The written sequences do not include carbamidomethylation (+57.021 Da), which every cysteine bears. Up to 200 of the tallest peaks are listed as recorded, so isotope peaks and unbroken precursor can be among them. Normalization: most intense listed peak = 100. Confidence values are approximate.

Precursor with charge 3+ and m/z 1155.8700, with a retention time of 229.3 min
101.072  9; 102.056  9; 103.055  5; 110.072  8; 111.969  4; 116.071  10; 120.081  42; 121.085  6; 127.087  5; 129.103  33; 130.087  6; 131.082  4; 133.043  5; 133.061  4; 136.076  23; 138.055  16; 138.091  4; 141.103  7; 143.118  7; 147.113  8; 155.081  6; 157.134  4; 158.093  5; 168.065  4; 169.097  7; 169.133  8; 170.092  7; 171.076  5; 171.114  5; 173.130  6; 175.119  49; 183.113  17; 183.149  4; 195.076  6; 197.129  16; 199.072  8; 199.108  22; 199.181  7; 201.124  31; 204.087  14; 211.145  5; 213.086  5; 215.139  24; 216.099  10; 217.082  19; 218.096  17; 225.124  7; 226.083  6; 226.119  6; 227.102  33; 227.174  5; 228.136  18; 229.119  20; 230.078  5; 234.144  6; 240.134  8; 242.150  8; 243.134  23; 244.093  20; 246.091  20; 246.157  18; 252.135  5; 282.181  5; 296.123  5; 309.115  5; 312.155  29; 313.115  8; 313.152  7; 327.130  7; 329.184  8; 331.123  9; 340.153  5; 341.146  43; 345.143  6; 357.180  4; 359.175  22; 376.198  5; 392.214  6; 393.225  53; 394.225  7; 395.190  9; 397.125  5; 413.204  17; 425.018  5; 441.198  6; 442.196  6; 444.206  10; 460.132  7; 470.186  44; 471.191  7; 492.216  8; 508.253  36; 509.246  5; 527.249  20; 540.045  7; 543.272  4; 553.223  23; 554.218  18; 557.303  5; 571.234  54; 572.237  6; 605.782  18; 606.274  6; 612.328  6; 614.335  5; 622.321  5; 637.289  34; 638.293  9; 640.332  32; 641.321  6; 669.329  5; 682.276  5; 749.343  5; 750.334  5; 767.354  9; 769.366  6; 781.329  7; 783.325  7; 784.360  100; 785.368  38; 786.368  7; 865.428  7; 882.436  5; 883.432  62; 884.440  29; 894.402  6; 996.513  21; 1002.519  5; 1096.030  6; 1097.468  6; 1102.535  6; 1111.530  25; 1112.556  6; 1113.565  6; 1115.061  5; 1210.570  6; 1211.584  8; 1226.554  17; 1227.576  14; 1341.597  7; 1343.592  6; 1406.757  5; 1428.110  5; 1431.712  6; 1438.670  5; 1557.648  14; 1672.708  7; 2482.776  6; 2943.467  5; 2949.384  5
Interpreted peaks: y1 (175.119), y2 (246.157), y3 (393.225), y4 (508.253), y5 (637.289), y6 (784.360), y7 (883.432), y8 (996.513), y9 (1111.530), y10 (1226.554), y11 (1341.597), b2 (229.119), b13 (1438.670), y1-NH3 (158.093), y3-NH3 (376.198), y7-H2O (865.428), b7-H2O (781.329), a1 (102.056), a2 (201.124), internal PVD (312.155), internal DTN-H2O (313.115), internal NET-H2O (327.130), internal TNL (329.184), internal DTN (331.123), internal PEN (341.146), internal NET (345.143), internal TPVD (413.204), internal NETP (442.196), internal DTNL (444.206), internal NDDD (460.132), internal PENE (470.186), internal PVDTN (527.249), internal PENET (571.234), internal PVDTNL (640.332), imm(F) (120.081), imm(F) 13C (121.085), y3 13C (394.225), internal PENE 13C (471.191), internal PENET 13C (572.237), y5 13C (638.293), y6 13C (785.368), y6 13C2 (786.368), y7 13C (884.440)
Possible peptides:
* EVPENETPVDTNLIELDTNDDDIVFEDFAR as its M+1 isotope	medium
* EVPENETPVDTNLIELDTN(deam)DDDIVFEDFAR	very low
A deamidated peptide is hard to tell from a heavier isotope of the unmodified one.
Protein: Beta-arrestin-1 (ARRB1, P49407)
Taxon: Homo sapiens
Precursor neutral mass: 3464.588 Da (M+1 peak)

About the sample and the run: Organism of origin: Homo sapiens. Experimental condition: material: peripheral blood mononuclear cells; treatment: untreated control; extract: cytoplasmic proteins; method: LC-MS/MS, Q Exactive. Digestion enzyme: trypsin. Fragmented by HCD.